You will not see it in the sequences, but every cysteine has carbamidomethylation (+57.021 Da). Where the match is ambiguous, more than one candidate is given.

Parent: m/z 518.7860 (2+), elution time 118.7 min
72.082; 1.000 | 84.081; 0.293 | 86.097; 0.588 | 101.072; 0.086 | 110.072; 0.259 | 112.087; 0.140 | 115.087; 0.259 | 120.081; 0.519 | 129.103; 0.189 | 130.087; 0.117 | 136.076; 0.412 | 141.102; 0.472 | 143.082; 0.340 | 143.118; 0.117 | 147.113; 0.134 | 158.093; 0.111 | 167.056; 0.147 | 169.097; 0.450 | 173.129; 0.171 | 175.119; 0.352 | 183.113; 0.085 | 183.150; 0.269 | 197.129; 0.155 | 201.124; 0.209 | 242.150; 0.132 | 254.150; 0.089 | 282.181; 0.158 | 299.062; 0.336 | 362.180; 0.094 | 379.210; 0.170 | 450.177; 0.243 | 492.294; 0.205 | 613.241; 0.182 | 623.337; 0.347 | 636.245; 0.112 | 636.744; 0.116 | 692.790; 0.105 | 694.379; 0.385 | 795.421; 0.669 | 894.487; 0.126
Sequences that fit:
* AAVTAMLFGR (prob. 99%)
Modifications: none | Elemental formula: C46H77N13O12S | Matched intensity: 53% | Bond coverage: 6 of 9 | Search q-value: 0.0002 | Protein: Nematode cuticle collagen N-terminal domain-containing protein (col-106, Q8MXT6) | Organism: Caenorhabditis elegans | Observed mass: 1035.557 Da
Fragment assignments:
72.082	Imm-V
795.421	y7
86.097	Imm-L/I
120.081	Imm-F
175.119	y1
623.337	y5
143.082	b2
115.087	a2
201.124	internal VT
492.294	y4
173.129	internal VT-CO
379.210	y3
112.087	Imm-R-NH3
242.150	b3
894.487	y8
158.093	y1-NH3
362.180	y3-NH3
183.113	internal VT-H2O

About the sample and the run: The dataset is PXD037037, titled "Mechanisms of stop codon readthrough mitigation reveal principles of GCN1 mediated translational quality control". Species listed for the study: Caenorhabditis elegans and Homo sapiens. Enzymatic digestion was performed using trypsin. These are HCD spectra acquired on Q Exactive HF.